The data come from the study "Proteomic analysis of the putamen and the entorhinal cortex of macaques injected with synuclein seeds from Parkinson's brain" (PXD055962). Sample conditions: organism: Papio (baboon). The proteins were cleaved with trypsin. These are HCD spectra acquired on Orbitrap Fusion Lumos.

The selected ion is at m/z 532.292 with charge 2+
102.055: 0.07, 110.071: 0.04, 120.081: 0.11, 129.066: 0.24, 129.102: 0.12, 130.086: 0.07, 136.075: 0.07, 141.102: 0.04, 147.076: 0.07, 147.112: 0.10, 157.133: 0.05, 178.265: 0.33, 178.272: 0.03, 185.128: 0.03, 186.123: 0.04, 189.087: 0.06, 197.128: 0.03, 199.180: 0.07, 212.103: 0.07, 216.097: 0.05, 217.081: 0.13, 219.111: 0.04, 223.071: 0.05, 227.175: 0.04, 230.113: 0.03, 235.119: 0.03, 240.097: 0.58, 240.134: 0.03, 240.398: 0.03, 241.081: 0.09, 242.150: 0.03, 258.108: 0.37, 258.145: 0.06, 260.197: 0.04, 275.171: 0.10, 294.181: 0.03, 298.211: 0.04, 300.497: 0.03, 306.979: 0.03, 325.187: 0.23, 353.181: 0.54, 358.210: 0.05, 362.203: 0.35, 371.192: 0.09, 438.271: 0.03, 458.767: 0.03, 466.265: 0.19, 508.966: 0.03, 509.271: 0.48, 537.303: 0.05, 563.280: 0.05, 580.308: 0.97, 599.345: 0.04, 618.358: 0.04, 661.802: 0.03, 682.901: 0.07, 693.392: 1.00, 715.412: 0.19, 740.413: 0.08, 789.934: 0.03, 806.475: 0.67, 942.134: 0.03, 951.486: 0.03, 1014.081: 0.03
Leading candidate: EQILAFSQK, probability 0.99
Theoretical neutral mass: 1062.5710 Da
Share of listed intensity explained: 74%
Cleavages seen: 7 of 8
From protein: Carbonic anhydrase (CA4, A0A096P503)
Precursor neutral mass: 1062.569 Da
Fragment ions: 693.39 y6 | 580.31 y5 | 806.48 y7 | 240.10 b2-H2O | 353.18 b3-H2O | 509.27 y4 | 258.11 b2 | 362.20 y3 | 466.27 b4-H2O | 129.10 y1-H2O | 120.08 imm F | 147.11 y1 | 275.17 y2 | 241.08 b2-NH3 | 371.19 b3 | 130.09 y1-NH3 | 199.18 int(IL-CO) | 102.06 a1 | 258.15 y2-NH3 | 216.10 int(SQ) | 563.28 y5-NH3 | 537.30 b5-H2O | 157.13 int(LA-CO) | 298.21 int(ILA) | 227.18 int(IL) | 219.11 int(AF) | 230.11 a2 | 458.77 y8-H2O 2+ | 185.13 int(LA) | 242.15 int(QI)